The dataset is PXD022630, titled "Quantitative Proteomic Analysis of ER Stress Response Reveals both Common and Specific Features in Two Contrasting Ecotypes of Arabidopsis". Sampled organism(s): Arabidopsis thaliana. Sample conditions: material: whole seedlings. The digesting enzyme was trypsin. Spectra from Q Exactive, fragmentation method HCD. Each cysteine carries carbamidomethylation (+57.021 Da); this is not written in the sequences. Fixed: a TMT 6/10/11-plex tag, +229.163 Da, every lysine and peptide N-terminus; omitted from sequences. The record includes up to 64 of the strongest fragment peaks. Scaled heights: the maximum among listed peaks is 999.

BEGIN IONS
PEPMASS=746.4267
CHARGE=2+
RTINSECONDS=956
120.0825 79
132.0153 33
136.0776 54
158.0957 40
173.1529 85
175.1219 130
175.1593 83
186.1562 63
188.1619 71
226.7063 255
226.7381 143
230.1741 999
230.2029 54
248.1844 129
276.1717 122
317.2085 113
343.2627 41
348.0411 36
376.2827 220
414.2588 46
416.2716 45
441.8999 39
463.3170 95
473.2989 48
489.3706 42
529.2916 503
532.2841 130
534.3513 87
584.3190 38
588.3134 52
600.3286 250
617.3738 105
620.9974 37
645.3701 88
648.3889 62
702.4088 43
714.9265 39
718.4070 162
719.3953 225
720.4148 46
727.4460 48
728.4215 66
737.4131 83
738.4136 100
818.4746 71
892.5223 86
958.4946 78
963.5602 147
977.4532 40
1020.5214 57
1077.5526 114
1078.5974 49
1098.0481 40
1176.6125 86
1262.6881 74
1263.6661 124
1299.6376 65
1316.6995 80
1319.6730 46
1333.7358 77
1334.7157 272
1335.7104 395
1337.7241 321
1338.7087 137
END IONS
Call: PSDAFPNASK (99%)
PTMs: only the fixed ones
Monoisotopic mass: 1490.8135 Da
Error: +17.0 ppm
Share of listed intensity explained: 38%
Backbone bonds with an ion: 7 of 9
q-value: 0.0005
Annotation:
* 120.0825 = Imm-F
* 230.1741 = cleaved tag
* 376.2827 = y1
* 414.2588 = b2
* 463.3170 = y2
* 529.2916 = b3
* 534.3513 = y3
* 600.3286 = b4
* 648.3889 = y4
* 727.4460 = y5-H2O
* 728.4215 = y5-NH3
* 737.4131 = prec-H2O^2
* 892.5223 = y6
* 958.4946 = b7
* 963.5602 = y7
* 1078.5974 = y8